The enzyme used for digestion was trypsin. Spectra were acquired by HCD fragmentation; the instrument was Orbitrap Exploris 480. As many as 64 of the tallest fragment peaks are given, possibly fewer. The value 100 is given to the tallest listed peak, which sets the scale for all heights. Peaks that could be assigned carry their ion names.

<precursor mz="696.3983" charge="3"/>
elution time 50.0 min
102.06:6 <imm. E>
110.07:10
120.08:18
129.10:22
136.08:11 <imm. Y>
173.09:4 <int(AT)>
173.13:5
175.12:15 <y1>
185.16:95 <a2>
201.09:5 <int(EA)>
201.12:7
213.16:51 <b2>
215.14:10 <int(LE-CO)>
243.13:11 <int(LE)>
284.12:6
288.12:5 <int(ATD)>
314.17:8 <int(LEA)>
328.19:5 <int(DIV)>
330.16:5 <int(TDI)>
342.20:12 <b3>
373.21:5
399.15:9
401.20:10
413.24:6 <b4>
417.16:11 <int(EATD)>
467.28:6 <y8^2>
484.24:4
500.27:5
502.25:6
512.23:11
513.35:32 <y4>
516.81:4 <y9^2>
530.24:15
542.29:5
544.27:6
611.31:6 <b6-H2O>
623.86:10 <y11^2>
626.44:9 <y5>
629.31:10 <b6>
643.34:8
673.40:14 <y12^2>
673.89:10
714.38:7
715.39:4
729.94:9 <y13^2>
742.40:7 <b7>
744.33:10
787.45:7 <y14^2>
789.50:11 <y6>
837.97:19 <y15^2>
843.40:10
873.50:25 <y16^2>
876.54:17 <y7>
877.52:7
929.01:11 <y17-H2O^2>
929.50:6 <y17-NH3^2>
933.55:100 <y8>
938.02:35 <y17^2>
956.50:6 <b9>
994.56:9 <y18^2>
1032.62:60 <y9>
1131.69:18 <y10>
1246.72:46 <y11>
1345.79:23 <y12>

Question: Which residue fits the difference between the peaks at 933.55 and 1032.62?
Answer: Gap: 99.07 | Match: valine (V) | Residue mass: 99.07

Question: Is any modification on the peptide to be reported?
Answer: No, none to report.

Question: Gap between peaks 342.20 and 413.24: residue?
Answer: It works out to 71.04, which fits alanine (A) (residue mass 71.04).

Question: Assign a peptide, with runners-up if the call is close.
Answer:
- VLEATDIVDVVGSYLPLKR (confident)

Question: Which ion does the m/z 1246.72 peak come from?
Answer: mz=1246.72; ion=y11; description=the last 11 residues (DVVGSYLPLKR), charge 1+

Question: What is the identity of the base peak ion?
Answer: Peak m/z 933.55 -> y8: the last 8 residues (GSYLPLKR), charge 1+.

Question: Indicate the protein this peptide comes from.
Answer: DNA primase (dnaG, B2UM01), residues 12 to 30.

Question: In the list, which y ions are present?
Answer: y1, y4, y5, y6, y7, y8, y9, y10, y11, y12, y13, y14, y15, y16, y17 and y18.